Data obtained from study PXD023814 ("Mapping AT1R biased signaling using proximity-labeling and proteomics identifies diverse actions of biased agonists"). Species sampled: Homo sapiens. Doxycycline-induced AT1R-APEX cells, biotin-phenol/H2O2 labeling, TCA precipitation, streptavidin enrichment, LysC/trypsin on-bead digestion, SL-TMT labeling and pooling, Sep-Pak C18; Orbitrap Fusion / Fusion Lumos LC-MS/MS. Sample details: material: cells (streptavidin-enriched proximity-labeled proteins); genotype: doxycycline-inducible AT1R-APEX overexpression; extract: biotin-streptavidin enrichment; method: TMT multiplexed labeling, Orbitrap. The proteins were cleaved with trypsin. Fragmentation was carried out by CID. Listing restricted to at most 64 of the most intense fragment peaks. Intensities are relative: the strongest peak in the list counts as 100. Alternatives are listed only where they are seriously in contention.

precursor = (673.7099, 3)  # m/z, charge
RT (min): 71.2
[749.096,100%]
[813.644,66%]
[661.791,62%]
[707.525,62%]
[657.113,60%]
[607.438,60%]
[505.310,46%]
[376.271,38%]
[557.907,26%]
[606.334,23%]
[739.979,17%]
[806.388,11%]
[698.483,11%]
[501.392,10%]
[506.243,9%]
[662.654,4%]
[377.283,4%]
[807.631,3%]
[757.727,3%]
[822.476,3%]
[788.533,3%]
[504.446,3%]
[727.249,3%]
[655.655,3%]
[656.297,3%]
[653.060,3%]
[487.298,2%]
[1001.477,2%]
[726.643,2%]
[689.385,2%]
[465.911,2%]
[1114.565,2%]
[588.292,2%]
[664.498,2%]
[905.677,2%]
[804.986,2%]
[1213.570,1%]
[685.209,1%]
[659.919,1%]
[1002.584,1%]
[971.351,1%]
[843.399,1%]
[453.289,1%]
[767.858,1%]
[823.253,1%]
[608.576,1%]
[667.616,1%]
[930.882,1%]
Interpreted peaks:
| m/z | ion |
|---|---|
| 376.271 | y1 |
| 505.310 | y2 |
| 1001.477 | b8 |
| 1114.565 | b9 |
| 487.298 | y2-H2O |
| 689.385 | y4-H2O |
Candidate peptides:
  [+229.1629]-GWGEAAEALVVTTEK[+229.1629], 0.90
Mods: a TMT 6/10/11-plex tag on the N-terminus and a TMT 6/10/11-plex tag on K15
Monoisotopic mass: 2018.1090 Da
Mass error: -0.6 ppm
Explained intensity: 14%
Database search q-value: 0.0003
From protein: Protein sidekick-2 (SDK2, Q58EX2)
Protein's organism: Homo sapiens
Precursor neutral mass: 2018.108 Da
Order taken from the database: G1-A8, V10-T13